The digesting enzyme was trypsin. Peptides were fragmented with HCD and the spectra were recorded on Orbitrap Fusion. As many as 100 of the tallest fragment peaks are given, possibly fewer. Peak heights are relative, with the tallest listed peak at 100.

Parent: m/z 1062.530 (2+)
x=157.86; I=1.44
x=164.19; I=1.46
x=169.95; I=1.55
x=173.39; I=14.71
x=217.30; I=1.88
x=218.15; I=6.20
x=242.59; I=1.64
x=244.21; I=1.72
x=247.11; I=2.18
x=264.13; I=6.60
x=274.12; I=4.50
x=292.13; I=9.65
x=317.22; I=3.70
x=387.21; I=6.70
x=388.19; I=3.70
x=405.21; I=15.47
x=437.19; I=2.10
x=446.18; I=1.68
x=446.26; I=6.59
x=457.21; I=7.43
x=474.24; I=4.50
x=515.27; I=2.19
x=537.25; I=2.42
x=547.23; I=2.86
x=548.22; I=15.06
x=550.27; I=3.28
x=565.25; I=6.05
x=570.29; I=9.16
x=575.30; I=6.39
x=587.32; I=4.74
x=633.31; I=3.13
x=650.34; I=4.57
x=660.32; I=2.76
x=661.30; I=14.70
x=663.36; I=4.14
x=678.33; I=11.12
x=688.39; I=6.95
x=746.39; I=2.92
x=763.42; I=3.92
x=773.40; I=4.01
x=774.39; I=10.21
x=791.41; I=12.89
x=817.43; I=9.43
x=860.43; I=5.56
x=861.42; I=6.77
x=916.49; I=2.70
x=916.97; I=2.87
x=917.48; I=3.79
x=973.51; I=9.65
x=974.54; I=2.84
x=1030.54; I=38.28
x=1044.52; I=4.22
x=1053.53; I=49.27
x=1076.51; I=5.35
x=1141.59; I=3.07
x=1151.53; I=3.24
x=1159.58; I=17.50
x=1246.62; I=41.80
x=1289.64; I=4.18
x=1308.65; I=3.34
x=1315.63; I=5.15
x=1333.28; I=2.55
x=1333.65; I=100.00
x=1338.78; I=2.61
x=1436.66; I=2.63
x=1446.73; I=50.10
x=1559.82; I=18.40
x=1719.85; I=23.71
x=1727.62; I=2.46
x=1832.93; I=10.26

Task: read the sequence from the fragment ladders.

The precursor at m/z 1062.530 with charge 2+ has a neutral mass of 2123.045 Da.

y series, read from the C-terminus, starting from water plus a proton (19.018):
y2 218.15: +199.13 = a gap that may be A + K (this step gives no order)
y3 317.22: +99.07 = V
y4 446.26: +129.04 = E
y5 575.30: +129.04 = E
y6 688.39: +113.09 = L/I
y7 817.43: +129.04 = E
y8 916.49: +99.06 = V
y9 973.51: +57.02 = G
y10 1030.54: +57.03 = G
y11 1159.58: +129.04 = E
y12 1246.62: +87.04 = S
y13 1333.65: +87.03 = S
y14 1446.73: +113.08 = L/I
y15 1559.82: +113.09 = L/I
y16 1719.85: +160.03 = C(+57.02)
y17 1832.93: +113.08 = L/I
MH+ - last y ion: 291.12 = a gap that may be Q + Y (this step gives no order)

b ladder (N-terminus first), start = proton (1.007):
b2 292.13: +291.12 = a gap that may be Q + Y (this step gives no order)
b3 405.21: +113.08 = L/I
b4 565.25: +160.04 = C(+57.02)
b5 678.33: +113.08 = L/I
b6 791.41: +113.08 = L/I
b 1151.53: +360.12 = residues not identified by this step
b 1436.66: +285.13 = a gap that may be E + R, or V + W (this step gives no order)

Reading, N- to C-terminus: [gap 291.12]LC[+57.0215]LLSSEGGVELEEV[gap 199.13] (unresolved stretches are given as masses). L stands for leucine or isoleucine, which have the same mass.

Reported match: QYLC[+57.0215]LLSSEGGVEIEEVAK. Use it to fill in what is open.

291.12: QY, 291.122 by calculation
199.13: AK, 199.132 by calculation
Whole peptide: calculated 2123.046 Da, measured 2123.045.

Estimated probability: 0.99
Interpreted peaks:
ion	m/z
y2	218.15
a2	264.13
b2-H2O	274.12
b2	292.13
y3	317.22
b3-H2O	387.21
b3-NH3	388.19
b3	405.21
int(YLC[+57.0215])	437.19
y4	446.26
int(C[+57.0215]LLS)	474.24
a4	537.25
b4-H2O	547.23
b4-NH3	548.22
int(YLC[+57.0215]L)	550.27
b4	565.25
y5	575.30
a5	650.34
b5-H2O	660.32
b5-NH3	661.30
b5	678.33
y6	688.39
a6	763.42
b6-H2O	773.40
b6-NH3	774.39
b6	791.41
y7	817.43
y16^2+	860.43
b7-NH3	861.42
y8	916.49
y17^2+	916.97
y9	973.51
y10	1030.54
precursor-H2O^2+	1053.53
b9-H2O	1076.51
b10	1151.53
y11	1159.58
y12	1246.62
y13-H2O	1315.63
y13	1333.65
b13	1436.66
y14	1446.73
y15	1559.82
y16	1719.85
y17	1832.93